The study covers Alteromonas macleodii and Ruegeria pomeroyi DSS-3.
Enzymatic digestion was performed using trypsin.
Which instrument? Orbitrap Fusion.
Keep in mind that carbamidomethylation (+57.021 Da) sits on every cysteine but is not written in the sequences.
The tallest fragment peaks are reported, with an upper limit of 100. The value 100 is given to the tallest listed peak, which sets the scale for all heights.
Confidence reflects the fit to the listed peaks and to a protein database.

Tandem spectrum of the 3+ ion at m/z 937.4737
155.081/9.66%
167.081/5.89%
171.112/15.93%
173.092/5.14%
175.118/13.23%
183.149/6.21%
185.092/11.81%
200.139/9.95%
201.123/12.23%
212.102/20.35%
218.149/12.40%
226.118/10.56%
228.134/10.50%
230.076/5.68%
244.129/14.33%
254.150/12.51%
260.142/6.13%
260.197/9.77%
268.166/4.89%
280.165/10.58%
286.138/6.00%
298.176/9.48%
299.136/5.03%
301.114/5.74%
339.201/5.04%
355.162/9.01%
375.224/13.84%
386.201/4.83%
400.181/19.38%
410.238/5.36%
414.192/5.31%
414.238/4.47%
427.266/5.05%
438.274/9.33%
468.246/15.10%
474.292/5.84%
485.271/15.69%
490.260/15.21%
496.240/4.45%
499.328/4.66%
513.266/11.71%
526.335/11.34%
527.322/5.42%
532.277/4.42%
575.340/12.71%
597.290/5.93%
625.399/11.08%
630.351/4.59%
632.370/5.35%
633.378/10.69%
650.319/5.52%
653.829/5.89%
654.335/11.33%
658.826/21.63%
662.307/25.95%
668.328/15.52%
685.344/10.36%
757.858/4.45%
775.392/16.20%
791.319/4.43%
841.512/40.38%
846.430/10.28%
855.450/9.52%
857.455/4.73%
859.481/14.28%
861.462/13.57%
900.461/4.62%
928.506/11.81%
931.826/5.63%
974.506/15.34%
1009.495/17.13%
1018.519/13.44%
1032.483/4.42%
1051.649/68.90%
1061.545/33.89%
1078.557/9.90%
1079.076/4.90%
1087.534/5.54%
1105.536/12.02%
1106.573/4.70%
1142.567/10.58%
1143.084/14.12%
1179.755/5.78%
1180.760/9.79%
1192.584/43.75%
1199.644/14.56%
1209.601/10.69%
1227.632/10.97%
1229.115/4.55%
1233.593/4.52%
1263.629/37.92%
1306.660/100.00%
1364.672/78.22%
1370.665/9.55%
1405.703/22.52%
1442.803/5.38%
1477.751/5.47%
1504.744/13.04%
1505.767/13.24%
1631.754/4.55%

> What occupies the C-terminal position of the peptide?
Arginine (R).

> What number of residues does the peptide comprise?
Its length is 26 residues.

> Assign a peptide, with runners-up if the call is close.
1) KGQIVVDDYSQTAVPSIYAIGDVTDR [0.99]

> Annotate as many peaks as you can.
175.118: y1
268.166: internal-AVP
280.165: internal-PSI-H2O
286.138: internal-IGD
298.176: internal-PSI
410.238: b4-NH3
427.266: b4
490.260: y4
496.240: y9-H2O++
526.335: b5
532.277: internal-PSIYA
625.399: b6
653.829: y12++
658.826: b12-H2O++
662.307: y6
775.392: y7
846.430: y8
855.450: b8
1009.495: y9
1018.519: b9
1087.534: b10-H2O
1105.536: b10
1192.584: y22++
1209.601: y11
1233.593: b11
1306.660: y12
1405.703: b13
1504.744: b14

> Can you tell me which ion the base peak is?
The peak at m/z 1306.660 comes from y12, that is, the last 12 residues (PSIYAIGDVTDR), charge 1+.